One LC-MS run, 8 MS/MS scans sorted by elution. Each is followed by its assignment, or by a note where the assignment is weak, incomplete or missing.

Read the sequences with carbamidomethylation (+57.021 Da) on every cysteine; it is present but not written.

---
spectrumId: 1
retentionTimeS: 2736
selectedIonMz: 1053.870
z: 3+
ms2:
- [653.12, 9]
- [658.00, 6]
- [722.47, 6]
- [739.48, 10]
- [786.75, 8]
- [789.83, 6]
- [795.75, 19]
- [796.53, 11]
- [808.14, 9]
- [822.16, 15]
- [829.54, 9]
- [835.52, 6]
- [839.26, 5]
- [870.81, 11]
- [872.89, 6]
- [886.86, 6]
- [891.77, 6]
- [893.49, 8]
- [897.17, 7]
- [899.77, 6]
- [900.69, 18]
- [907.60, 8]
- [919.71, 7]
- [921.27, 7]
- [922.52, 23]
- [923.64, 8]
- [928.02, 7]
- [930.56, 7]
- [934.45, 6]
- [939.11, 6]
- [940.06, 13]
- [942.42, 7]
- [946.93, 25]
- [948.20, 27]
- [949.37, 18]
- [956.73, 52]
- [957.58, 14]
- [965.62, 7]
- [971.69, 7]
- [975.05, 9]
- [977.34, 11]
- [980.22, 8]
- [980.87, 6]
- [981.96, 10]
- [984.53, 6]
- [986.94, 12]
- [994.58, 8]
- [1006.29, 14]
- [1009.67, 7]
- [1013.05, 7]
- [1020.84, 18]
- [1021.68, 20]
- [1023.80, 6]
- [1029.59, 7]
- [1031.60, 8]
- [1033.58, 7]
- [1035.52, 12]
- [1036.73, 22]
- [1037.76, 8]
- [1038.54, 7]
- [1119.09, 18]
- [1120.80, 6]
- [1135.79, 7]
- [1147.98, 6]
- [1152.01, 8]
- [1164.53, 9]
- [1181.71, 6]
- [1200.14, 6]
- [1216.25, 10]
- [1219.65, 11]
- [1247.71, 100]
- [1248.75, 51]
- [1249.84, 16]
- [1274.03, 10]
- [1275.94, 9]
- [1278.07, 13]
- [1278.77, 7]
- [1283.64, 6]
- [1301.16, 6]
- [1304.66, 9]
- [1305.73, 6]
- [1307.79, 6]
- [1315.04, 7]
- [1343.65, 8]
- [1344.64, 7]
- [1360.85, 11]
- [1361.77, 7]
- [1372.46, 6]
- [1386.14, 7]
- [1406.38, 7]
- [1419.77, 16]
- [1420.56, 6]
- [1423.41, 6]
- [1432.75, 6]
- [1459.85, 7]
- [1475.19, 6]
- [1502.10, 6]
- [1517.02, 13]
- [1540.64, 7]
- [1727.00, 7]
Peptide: GYTPADAN(deam)KRDDQPIGVIPIDSIYTPVSR
Assignment confidence: 65%
Alternative assignments: GYTPADANKRDDQ(deam)PIGVIPIDSIYTPVSR (confidence 15%)
Same sequence; the site is what is uncertain.
Annotated peaks under the best match:
m/z 722.47: y6
m/z 835.52: y7
m/z 922.52: y8
m/z 1247.71: y11
m/z 1360.85: y12
m/z 1459.85: y13
m/z 1517.02: y14
m/z 1727.00: y16
m/z 1278.07: y23^2
m/z 1419.77: y26^2
m/z 946.93: y26^3
m/z 900.69: b17^2
m/z 956.73: b18^2
m/z 1219.65: b23^2
m/z 1301.16: b24^2
m/z 948.20: b18-H2O^2
m/z 923.64: y8 M+1
m/z 1248.75: y11 M+1
m/z 1361.77: y12 M+1

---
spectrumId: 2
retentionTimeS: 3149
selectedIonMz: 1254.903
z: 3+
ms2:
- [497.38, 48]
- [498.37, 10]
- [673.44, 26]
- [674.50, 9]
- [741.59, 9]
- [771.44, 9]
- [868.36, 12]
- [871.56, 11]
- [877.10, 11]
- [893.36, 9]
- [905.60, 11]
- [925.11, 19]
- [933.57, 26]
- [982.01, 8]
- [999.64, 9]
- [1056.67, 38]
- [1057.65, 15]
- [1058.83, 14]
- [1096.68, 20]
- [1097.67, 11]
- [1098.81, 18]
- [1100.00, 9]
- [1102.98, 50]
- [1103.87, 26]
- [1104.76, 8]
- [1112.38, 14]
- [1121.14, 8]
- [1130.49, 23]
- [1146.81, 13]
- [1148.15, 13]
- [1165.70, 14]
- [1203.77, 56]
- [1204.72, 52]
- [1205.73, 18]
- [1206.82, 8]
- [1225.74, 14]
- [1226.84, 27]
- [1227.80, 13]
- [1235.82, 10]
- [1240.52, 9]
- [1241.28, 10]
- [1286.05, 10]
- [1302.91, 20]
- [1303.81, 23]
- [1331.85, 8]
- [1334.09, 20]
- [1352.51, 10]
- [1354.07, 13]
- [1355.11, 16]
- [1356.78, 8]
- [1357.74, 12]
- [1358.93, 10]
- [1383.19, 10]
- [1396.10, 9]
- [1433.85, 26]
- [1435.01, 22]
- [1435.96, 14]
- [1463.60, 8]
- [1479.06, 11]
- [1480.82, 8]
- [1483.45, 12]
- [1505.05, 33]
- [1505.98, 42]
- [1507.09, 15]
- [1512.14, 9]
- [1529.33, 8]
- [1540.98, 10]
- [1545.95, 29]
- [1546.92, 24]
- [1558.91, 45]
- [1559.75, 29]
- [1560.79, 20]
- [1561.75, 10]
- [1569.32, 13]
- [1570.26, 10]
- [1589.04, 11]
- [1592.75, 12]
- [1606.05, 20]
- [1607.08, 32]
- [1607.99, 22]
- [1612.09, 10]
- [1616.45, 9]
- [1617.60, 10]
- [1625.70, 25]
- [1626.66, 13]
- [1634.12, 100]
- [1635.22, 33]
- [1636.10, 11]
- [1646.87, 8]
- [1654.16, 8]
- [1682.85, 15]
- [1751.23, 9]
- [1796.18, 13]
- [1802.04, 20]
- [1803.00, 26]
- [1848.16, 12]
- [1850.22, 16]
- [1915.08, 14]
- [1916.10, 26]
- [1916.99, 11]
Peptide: TREGNDLFYEMSDSGVIN(deam)KTAMVFGQMNEPPGAR
Assignment confidence: 75%
Annotated peaks:
m/z 497.38: y5
m/z 871.56: y8
m/z 999.64: y9
m/z 1056.67: y10
m/z 1203.77: y11
m/z 1302.91: y12
m/z 1433.85: y13
m/z 1505.05: y14
m/z 1606.05: y15
m/z 925.11: y17^2
m/z 1102.98: y21^2
m/z 1545.95: y28^2
m/z 673.44: b6
m/z 933.57: b8
m/z 1096.68: b9
m/z 1225.74: b10
m/z 1356.78: b11
m/z 1558.91: b13
m/z 1802.04: b16
m/z 1915.08: b17
m/z 1130.49: b20^2
m/z 1165.70: b21^2
m/z 1569.32: b28^2
m/z 1634.12: b29^2
m/z 1121.14: b20-H2O^2
m/z 905.60: a8
m/z 498.37: y5 M+1
m/z 674.50: b6 M+1
m/z 1057.65: y10 M+1
m/z 1097.67: b9 M+1
m/z 1204.72: y11 M+1
m/z 1435.01: y13 M+1
m/z 1559.75: b13 M+1
m/z 1803.00: b16 M+1

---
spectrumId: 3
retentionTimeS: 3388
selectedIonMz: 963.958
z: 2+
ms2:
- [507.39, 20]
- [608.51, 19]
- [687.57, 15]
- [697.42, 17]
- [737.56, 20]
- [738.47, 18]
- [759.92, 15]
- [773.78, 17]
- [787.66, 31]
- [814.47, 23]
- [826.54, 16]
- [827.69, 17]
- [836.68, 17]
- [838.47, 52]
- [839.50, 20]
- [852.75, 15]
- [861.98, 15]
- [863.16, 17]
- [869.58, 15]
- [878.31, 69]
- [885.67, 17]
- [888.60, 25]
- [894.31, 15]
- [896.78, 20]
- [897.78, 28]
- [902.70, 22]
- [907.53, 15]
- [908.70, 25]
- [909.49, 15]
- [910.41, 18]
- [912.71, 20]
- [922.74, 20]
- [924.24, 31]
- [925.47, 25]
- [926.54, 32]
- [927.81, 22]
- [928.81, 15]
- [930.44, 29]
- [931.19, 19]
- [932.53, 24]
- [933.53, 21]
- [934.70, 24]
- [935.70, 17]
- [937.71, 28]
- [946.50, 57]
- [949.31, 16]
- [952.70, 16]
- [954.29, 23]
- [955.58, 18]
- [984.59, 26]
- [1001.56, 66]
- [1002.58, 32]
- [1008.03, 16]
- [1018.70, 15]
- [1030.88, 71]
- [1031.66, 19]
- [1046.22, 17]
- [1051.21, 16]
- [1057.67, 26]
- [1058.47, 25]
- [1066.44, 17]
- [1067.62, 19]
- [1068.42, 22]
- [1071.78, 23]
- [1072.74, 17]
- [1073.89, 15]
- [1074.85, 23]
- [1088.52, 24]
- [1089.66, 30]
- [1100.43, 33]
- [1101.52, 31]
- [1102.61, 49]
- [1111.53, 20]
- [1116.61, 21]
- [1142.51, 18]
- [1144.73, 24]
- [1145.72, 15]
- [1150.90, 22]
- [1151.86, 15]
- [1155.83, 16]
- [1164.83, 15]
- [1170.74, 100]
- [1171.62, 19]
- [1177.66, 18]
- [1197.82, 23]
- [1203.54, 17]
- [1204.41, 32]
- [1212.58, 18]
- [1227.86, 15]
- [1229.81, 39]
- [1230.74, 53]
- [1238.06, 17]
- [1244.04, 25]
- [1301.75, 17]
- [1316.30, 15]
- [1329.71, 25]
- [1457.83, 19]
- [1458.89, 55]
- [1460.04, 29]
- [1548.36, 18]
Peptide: GNPTVEVEVYTETGAFGR at M+1
Assignment confidence: 50%
Annotated peaks:
m/z 507.39: y5
m/z 608.51: y6
m/z 838.47: y8
m/z 1001.56: y9
m/z 1100.43: y10
m/z 1229.81: y11
m/z 1457.83: y13
m/z 878.31: y16^2
m/z 697.42: b7
m/z 826.54: b8
m/z 1088.52: b10
m/z 1212.58: y11-NH3
m/z 907.53: b9-H2O
m/z 839.50: y8 M+1
m/z 1002.58: y9 M+1

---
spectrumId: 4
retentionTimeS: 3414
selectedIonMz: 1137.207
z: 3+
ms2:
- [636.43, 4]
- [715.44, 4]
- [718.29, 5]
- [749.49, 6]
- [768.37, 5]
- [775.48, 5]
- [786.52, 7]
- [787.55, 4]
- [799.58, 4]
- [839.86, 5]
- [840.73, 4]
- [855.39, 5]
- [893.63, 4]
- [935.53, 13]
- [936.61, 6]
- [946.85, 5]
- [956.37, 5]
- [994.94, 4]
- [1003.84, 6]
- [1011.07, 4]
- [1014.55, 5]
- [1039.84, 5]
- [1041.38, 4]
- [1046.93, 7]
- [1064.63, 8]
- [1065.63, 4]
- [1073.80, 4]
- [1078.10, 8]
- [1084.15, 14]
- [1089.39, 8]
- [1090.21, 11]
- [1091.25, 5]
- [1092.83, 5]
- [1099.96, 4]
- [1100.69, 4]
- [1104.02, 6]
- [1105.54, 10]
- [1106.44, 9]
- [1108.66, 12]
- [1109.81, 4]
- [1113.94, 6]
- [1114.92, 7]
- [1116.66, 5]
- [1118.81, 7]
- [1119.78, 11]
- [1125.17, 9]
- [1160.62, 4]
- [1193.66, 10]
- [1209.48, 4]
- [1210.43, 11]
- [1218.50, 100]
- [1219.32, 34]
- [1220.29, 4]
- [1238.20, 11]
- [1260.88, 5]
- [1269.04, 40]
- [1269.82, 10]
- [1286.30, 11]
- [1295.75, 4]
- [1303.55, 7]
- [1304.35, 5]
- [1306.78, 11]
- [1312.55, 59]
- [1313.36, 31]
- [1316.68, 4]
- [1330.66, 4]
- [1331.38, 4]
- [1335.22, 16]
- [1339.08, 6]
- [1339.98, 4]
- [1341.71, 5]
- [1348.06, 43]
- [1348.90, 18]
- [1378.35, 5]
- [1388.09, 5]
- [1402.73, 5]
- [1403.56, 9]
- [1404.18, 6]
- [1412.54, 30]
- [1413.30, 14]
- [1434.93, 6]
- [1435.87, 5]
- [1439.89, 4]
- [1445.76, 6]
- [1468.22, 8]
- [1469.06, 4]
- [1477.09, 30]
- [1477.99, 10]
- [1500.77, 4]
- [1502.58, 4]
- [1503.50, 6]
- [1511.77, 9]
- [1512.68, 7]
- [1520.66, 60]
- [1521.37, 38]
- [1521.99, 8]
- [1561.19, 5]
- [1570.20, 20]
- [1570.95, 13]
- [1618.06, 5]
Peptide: AAQVSEEASTPQGFN(deam)TLKDKLEEWIEMSNR
Assignment confidence: 45%
Alternative assignments: AAQVSEEASTPQ(deam)GFNTLKDKLEEWIEMSNR (confidence 40%)
Same sequence; the site is what is uncertain.
Annotated peaks under the best match:
m/z 749.49: y6
m/z 935.53: y7
m/z 1064.63: y8
m/z 1193.66: y9
m/z 1306.78: y10
m/z 1218.50: y20^2
m/z 1269.04: y21^2
m/z 1312.55: y22^2
m/z 1348.06: y23^2
m/z 1412.54: y24^2
m/z 1477.09: y25^2
m/z 1520.66: y26^2
m/z 1570.20: y27^2
m/z 1090.21: y28^3
m/z 715.44: b7
m/z 1403.56: b14
m/z 1238.20: b23^2
m/z 1511.77: y26-H2O^2
m/z 768.37: b8-H2O
m/z 855.39: b9-H2O
m/z 936.61: y7 M+1
m/z 1065.63: y8 M+1

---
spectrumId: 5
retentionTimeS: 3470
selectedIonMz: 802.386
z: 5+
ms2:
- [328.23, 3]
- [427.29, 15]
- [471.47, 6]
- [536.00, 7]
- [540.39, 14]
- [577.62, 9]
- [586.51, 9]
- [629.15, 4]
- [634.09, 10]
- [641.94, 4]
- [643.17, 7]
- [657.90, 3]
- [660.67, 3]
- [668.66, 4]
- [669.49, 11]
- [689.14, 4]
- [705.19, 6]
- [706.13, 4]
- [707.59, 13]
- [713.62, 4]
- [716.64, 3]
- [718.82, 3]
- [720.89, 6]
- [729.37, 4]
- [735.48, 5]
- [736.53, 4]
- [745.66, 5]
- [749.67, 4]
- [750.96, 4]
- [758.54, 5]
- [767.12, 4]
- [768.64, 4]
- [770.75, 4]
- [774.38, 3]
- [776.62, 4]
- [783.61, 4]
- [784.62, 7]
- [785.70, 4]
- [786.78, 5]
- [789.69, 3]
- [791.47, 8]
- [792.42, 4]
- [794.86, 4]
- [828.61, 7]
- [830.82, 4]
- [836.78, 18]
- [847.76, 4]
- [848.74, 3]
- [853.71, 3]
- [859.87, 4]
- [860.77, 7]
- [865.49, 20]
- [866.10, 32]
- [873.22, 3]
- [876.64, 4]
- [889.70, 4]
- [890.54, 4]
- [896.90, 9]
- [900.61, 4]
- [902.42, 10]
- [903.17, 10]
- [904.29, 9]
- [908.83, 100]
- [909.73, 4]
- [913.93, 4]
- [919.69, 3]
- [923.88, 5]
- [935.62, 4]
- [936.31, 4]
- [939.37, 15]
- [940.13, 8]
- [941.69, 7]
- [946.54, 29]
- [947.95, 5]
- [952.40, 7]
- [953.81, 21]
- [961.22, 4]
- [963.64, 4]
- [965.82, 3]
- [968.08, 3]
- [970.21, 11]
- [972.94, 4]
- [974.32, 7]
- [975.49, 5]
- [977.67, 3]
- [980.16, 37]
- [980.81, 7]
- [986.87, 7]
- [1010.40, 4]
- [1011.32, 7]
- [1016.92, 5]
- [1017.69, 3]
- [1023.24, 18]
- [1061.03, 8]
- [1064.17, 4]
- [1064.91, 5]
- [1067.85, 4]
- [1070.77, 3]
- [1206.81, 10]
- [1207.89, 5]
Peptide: MAGRPSIDIETIESSWNTIVSGMQETKQIEEEN(deam)KR
Assignment confidence: 50%
Alternative assignments: MAGRPSIDIETIESSWNTIVSGMQETKQ(deam)IEEENKR (confidence 15%); MAGRPSIDIETIESSWNTIVSGMQ(deam)ETKQIEEENKR (confidence 10%)
Annotated peaks under the best match:
m/z 953.81: y16^2
m/z 836.78: y21^3
m/z 866.10: y22^3
m/z 908.83: y23^3
m/z 946.54: y24^3
m/z 980.16: y25^3
m/z 1023.24: y26^3
m/z 586.51: b11^2
m/z 707.59: b13^2
m/z 1061.03: y18^2 or y27^3

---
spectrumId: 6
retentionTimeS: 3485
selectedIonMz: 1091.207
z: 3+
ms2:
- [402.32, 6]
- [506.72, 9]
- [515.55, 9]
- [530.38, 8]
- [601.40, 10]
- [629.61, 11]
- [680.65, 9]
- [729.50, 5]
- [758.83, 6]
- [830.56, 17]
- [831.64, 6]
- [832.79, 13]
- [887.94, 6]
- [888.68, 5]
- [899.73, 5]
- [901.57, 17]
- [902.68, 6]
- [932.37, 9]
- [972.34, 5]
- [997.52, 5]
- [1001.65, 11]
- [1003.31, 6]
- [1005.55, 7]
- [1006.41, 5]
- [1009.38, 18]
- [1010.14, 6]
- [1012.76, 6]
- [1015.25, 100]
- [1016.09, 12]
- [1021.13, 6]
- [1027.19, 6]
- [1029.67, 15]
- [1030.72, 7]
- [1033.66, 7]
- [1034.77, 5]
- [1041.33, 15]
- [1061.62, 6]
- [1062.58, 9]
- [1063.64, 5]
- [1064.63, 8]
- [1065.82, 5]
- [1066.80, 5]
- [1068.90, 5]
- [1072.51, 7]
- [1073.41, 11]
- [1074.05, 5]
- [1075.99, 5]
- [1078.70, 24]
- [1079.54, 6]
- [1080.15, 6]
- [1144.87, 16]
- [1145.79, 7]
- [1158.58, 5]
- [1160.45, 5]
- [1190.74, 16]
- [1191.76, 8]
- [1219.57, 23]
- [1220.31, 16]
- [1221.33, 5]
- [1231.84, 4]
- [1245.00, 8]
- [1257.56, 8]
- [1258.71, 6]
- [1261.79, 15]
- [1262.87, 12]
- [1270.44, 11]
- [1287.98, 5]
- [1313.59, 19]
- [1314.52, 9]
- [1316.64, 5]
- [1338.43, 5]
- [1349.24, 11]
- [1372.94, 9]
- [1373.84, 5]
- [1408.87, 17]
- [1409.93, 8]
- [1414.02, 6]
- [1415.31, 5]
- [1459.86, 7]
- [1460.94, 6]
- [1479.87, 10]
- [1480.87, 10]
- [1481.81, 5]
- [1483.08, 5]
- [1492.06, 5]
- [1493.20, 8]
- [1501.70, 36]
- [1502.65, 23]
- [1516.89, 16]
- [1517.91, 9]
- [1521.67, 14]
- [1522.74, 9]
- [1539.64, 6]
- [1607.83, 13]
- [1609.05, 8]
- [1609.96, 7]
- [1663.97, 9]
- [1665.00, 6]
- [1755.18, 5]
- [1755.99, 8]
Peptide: LDLASYRELEAFAQFGSDLDQATQAKLNR at M+1
Assignment confidence: 85%
Intensity explained: 47%
Order not shown by the fragments: L1-D2, L3-L9, L19-D20, N28-R29
Annotated peaks:
m/z 402.32: y3
m/z 530.38: y4
m/z 601.40: y5
m/z 729.50: y6
m/z 830.56: y7
m/z 901.57: y8
m/z 1029.67: y9
m/z 515.55: y9^2
m/z 629.61: y11^2
m/z 1372.94: y12
m/z 1459.86: y13
m/z 1516.89: y14
m/z 506.72: y14^3
m/z 1663.97: y15
m/z 832.79: y15^2
m/z 932.37: y17^2
m/z 1005.55: y18^2
m/z 1041.33: y19^2
m/z 1015.25: y27^3
m/z 1061.62: b9
m/z 1190.74: b10
m/z 1261.79: b11
m/z 1408.87: b12
m/z 1479.87: b13
m/z 1607.83: b14
m/z 1492.06: b27^2
m/z 1012.76: y9-NH3
m/z 1033.66: a9
m/z 831.64: y7 M+1
m/z 902.68: y8 M+1
m/z 1030.72: y9 M+1
m/z 1191.76: b10 M+1
m/z 1262.87: b11 M+1
m/z 1373.84: y12 M+1
m/z 1409.93: b12 M+1
m/z 1460.94: y13 M+1
m/z 1480.87: b13 M+1
m/z 1517.91: y14 M+1
m/z 1665.00: y15 M+1

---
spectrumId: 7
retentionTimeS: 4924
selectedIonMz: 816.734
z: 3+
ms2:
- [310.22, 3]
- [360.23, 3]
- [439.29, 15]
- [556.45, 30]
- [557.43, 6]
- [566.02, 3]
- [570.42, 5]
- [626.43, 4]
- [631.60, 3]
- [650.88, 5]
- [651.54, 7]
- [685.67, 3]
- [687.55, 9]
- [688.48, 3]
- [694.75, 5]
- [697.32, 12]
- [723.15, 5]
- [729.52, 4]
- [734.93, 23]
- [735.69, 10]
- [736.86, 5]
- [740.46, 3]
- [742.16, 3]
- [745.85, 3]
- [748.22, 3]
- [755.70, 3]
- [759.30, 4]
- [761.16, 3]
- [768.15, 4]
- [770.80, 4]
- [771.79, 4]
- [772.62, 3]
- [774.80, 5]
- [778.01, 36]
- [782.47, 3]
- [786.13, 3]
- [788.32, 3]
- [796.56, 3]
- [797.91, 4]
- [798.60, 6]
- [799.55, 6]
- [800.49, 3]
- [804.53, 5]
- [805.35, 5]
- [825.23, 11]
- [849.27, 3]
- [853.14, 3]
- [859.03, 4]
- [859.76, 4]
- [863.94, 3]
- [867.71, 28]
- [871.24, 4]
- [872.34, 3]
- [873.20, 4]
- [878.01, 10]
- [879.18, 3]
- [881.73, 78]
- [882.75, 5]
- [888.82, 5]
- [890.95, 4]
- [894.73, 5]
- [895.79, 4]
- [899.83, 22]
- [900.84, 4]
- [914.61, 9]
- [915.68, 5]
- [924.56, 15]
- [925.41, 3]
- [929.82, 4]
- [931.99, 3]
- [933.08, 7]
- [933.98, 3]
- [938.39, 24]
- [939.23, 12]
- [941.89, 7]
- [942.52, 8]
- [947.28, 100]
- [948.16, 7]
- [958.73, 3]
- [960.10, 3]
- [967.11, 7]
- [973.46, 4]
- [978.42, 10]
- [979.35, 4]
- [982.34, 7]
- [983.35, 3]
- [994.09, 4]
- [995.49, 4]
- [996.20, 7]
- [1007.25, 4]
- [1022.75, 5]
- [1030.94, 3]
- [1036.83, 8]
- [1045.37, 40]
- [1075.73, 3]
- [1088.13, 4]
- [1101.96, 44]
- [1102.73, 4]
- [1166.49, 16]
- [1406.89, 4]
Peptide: TGNDAMEVFEQALKNIMPVLEV
Assignment confidence: 99%
Intensity explained: 42%
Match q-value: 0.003
Termini: one end was not made by the enzyme
Order not shown by the fragments: T1-K14, P18-V19
Annotated peaks:
m/z 556.45: y5
m/z 687.55: y6
m/z 914.61: y8
m/z 825.23: b15^2
m/z 881.73: b16^2
m/z 947.28: b17^2
m/z 1045.37: b19^2
m/z 1101.96: b20^2
m/z 1166.49: b21^2
m/z 938.39: b17-H2O^2 or b17-NH3^2
m/z 557.43: y5 M+1
m/z 688.48: y6 M+1
m/z 915.68: y8 M+1

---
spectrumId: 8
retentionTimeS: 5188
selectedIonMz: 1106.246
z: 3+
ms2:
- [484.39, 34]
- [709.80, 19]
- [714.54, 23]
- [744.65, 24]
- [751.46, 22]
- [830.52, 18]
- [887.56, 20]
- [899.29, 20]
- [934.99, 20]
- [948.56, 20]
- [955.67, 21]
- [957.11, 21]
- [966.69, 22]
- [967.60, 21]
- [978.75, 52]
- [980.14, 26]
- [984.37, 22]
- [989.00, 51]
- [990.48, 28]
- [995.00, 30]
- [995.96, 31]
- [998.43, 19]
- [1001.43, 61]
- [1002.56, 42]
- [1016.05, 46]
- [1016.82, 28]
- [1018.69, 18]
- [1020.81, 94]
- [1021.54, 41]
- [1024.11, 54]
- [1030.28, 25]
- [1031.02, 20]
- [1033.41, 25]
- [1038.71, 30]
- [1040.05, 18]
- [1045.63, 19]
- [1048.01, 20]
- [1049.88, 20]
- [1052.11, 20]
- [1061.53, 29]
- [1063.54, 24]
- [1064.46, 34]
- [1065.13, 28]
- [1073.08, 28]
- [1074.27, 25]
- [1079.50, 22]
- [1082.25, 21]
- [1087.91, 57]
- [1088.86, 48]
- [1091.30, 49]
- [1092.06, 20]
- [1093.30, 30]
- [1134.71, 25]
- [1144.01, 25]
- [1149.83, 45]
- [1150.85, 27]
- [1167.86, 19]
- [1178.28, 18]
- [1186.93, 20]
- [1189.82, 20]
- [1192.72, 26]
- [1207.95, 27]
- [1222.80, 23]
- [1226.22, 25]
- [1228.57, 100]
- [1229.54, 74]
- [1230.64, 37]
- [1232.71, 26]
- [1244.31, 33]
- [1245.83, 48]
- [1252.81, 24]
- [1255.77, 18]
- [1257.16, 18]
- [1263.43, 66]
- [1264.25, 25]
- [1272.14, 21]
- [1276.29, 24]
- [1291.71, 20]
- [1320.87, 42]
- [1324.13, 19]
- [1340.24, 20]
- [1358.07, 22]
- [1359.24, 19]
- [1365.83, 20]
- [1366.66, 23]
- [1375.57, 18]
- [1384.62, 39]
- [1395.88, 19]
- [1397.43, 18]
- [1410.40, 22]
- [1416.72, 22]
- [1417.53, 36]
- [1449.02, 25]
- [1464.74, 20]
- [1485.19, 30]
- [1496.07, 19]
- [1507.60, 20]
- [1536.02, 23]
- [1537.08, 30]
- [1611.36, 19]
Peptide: TFVAEELN(deam)LSVKDVTGFVLGGHGDDMVPLVR at M+1
Assignment confidence: 75%
Alternative assignments: TFVAEELNLSVKDVTGFVLGGHGDDMVPLVR at M+2 (confidence 15%)
Either deamidation, or the instrument picked a heavier isotope.
Annotated peaks under the best match:
m/z 484.39: y4
m/z 714.54: y6
m/z 1001.43: y9
m/z 1365.83: y13
m/z 1464.74: y14
m/z 934.99: y18^2
m/z 1149.83: y22^2
m/z 1263.43: y24^2
m/z 1384.62: y26^2
m/z 1485.19: y28^2
m/z 1018.69: b9
m/z 1186.93: b23^2
m/z 1244.31: b24^2
m/z 1416.72: b27^2
m/z 990.48: y28^3 or a9
m/z 1002.56: y9 M+1

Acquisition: Taxonomy: Bacillus subtilis subsp. subtilis str. 168. Experimental condition: strain: 168 trp+; material: cells (intracellular proteins); extract: Arg-C digest; method: LTQ Orbitrap Elite, CID. Fragmentation type: CID. Fragment tolerance: 0.5 m/z.